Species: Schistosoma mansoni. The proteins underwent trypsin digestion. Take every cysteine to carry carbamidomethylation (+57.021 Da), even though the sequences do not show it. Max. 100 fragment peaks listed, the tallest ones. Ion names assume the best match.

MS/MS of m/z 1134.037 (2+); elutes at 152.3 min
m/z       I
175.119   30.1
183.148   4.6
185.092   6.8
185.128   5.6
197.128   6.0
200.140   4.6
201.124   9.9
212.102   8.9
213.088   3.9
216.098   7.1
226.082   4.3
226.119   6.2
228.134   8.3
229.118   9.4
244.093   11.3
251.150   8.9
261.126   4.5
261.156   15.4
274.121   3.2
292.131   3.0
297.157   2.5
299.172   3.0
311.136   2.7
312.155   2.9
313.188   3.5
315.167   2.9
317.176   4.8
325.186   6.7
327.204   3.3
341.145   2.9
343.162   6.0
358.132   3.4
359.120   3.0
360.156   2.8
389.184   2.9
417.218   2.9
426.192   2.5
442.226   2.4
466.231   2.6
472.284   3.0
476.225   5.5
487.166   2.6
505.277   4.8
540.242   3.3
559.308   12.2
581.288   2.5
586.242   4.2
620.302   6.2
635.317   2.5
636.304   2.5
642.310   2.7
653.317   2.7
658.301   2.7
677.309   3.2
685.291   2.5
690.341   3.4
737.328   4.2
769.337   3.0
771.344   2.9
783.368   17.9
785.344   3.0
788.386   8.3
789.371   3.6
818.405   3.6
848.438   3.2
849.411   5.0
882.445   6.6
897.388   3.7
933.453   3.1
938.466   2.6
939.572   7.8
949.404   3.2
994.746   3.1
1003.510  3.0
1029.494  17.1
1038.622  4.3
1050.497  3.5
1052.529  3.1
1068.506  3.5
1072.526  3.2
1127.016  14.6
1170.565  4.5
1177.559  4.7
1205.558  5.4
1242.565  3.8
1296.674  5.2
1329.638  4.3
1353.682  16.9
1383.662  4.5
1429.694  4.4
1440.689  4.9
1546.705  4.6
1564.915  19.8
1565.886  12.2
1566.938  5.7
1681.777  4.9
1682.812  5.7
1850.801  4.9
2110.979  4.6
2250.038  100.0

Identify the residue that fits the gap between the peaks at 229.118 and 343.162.
gap=114.044; residue=asparagine (N); residue mass=114.043

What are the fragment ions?
y2 +NK: 261.156
y4 +MI: 505.277
y5 +D: 620.302
y6 +Y: 783.368
y7 +V: 882.445
y8 +F: 1029.494
y11 +PNI: 1353.682
b2 +ID: 229.118
b3 +N: 343.162
b5 +EN: 586.242
y19-H2O++: 1068.506
a2: 201.124
a3: 315.167

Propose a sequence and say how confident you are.
#1 IDNENPSGSPNIFVYDMINK	0.99

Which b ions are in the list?
b2, b3 and b5.

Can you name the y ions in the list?
y2, y4, y5, y6, y7, y8 and y11.

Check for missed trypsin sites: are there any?
No missed cleavages.